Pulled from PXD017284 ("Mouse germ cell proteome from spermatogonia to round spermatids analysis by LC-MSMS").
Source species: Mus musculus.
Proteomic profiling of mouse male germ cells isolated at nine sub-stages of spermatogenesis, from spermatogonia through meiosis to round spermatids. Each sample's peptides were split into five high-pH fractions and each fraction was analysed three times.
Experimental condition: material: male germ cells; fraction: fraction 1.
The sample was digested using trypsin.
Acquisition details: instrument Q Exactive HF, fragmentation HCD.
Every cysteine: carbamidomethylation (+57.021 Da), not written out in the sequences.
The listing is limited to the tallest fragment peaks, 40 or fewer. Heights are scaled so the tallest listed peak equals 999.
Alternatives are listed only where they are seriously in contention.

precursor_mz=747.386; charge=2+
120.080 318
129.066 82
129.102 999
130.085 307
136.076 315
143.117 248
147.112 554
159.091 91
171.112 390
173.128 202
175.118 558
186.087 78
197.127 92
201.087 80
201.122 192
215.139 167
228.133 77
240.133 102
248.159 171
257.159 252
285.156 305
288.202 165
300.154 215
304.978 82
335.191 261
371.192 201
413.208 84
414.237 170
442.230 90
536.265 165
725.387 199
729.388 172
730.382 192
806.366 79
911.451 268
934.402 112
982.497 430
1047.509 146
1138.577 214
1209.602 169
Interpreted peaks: 175.12: y1, 725.39: y7, 911.45: y9, 982.50: y10, 1138.58: y12, 1209.60: y13, 129.07: b2, 186.09: b3, 285.16: b4, 413.21: b6, 257.16: a4, 228.13: int. GVA
Rank 1: AGGVAGVAGEAGPPLDR [0.99]
Molecular formula: C63H104N20O22 | Intensity explained: 30% | Cleavages seen: 9 of 16